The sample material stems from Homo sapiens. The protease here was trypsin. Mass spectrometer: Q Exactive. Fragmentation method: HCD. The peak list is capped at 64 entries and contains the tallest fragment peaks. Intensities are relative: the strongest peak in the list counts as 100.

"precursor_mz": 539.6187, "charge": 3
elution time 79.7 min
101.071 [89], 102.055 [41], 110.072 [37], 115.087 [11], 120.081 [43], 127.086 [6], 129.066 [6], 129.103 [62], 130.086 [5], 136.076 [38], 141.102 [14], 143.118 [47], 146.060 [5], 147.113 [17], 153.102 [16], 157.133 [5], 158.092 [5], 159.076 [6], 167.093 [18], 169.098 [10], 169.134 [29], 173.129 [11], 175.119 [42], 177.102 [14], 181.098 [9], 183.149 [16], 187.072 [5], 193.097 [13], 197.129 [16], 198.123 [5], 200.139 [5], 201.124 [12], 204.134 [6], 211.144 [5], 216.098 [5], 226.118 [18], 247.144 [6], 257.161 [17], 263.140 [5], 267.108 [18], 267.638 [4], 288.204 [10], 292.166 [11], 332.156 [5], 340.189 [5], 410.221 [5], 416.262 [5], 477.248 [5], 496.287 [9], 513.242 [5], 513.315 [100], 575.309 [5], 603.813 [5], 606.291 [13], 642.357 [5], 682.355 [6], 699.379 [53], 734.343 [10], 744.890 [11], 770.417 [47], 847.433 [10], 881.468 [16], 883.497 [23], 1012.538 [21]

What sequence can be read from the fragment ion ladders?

Precursor neutral mass is 1615.834 Da (m/z 539.6187, charge state 3+).

y-ion ladder, read starting at the C-terminus, from H2O plus a proton (19.018):
y1 175.119: +156.101 = R
y2 288.204: +113.085 = L/I
y3 416.262: +128.058 = Q
y4 513.315: +97.053 = P
y5 642.357: +129.042 = E
y6 699.379: +57.022 = G
y7 770.417: +71.038 = A
y8 883.497: +113.080 = L/I
y9 1012.538: +129.041 = E
Beyond the last y ion, up to the whole peptide (MH+): 604.30 = a gap, left open

b-ion series, N-terminus onward, starting at 1.007 (a proton):
b1 129.066: +128.059 = A with the terminal +57.02
b2 226.118: +97.052 = P
b? 734.343: +508.225 = a gap, left open
b? 847.433: +113.090 = L/I

Between the cleavages of b 226.118 and y 1012.538, by the precursor mass: 379.19 = a gap, left open

Reading, N- to C-terminus: (+57.02)-AP[gap 379.19]ELAGEPQLR (unresolved stretches are given as masses). L is written for L/I.

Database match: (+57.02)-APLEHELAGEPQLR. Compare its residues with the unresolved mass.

379.19 Da is LEH, whose residues add up to 379.186.
Its calculated mass is 1615.832 Da, and the precursor gives 1615.834.

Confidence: 0.85
Identified fragments:
101.071 → a1
102.055 → immonium E
110.072 → immonium H
129.066 → b1
158.092 → y1-NH3
159.076 → internal GE-CO
175.119 → y1
183.149 → internal PL-CO
187.072 → internal GE
198.123 → a2
211.144 → internal PL
226.118 → b2
257.161 → y4^2
267.108 → internal EH
288.204 → y2
340.189 → internal PLE
416.262 → y3
477.248 → internal PLEH
496.287 → y4-NH3
513.315 → y4
575.309 → y10^2
606.291 → internal PLEHE
642.357 → y5
682.355 → y6-NH3
699.379 → y6
734.343 → b6
744.890 → y13^2
770.417 → y7
847.433 → b7
883.497 → y8
1012.538 → y9